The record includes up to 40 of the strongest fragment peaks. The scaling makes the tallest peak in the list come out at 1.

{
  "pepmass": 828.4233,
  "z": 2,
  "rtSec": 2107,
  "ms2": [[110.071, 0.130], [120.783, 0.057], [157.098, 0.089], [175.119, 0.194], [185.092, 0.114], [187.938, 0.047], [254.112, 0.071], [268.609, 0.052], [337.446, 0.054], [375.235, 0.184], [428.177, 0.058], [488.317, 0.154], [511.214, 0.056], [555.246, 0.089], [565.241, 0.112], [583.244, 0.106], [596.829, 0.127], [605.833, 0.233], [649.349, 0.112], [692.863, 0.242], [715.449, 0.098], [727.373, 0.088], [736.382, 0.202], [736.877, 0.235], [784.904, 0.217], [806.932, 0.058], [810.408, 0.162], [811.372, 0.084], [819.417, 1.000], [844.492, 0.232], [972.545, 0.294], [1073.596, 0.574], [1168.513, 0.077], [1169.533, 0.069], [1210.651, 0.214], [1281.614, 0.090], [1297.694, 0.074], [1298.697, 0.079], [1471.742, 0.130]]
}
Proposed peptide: SPSSSHTQENLITVR
Estimated probability: 0.99
Chemical formula: C68H114N22O26 | From protein: Interferon regulatory factor 9 (Irf9, A0A8I5ZQE9) | Organism: Rattus norvegicus | Precursor neutral mass: 1654.832 Da
Interpreted peaks:
imm H	110.071
a2	157.098
y1	175.119
b2	185.092
b3-H2O	254.112
y3	375.235
b5-H2O	428.177
y4	488.317
b6-H2O	565.241
b6	583.244
y10-H2O++	596.829
y10++	605.833
y11++	649.349
y12++	692.863
y6	715.449
y13-H2O++	727.373
y13++	736.382
y13++ iso1	736.877
y14++	784.904
prec-H2O++	819.417
y7	844.492
y8	972.545
y9	1073.596
b11	1168.513
y10	1210.651
b12	1281.614
y11	1297.694
y11 iso1	1298.697
y13	1471.742

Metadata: The sample material stems from Rattus norvegicus. Recorded for this sample: strain: BXH6 recombinant inbred; material: liver; genotype: Tuft1 nonsense mutant. Digestion of the proteins employed trypsin. Acquisition: HCD on Orbitrap Exploris 480.